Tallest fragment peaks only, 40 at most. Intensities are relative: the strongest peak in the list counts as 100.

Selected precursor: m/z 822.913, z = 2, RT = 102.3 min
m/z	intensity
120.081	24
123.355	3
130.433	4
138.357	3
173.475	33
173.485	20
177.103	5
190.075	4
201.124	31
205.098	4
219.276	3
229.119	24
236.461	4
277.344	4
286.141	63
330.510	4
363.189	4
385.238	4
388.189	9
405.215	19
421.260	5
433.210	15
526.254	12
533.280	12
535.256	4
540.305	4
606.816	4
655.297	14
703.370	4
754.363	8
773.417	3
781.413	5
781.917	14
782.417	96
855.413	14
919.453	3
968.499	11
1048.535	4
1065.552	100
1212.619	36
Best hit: DLGFFPLTVEYSEK, 99%
PTMs: none; Matched intensity: 64%; Backbone bonds with an ion: 10 of 13; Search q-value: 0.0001; From protein: Polyribonucleotide nucleotidyltransferase (pnp, Q72ER6)
Fragment assignments: 363.189 is y3+; 526.254 is y4+; 655.297 is y5+; 754.363 is y6+; 855.413 is y7+; 968.499 is y8+; 1065.552 is y9+; 533.280 is y9++; 1212.619 is y10+; 606.816 is y10++; 229.119 is b2+; 286.141 is b3+; 433.210 is b4+; 201.124 is a2+; 405.215 is a4+; 177.103 is int. GF-CO; 205.098 is int. GF; 540.305 is int. PLTVE; 703.370 is int. PLTVEY; 120.081 is immonium F

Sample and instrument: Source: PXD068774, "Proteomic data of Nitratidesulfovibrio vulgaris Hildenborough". The sample was prepared from Nitratidesulfovibrio vulgaris str. Hildenborough. Sample conditions: strain: Hildenborough DSM 644; material: whole cell pellet; treatment: no sulfamethoxazole; dose: 0 µM; medium: hydrogen, acetate, sulfate; time: day 31, late stationary phase; extract: tryptic digest of crude extract. Cleavage enzyme: trypsin. MS/MS on Orbitrap Fusion, fragmentation by HCD.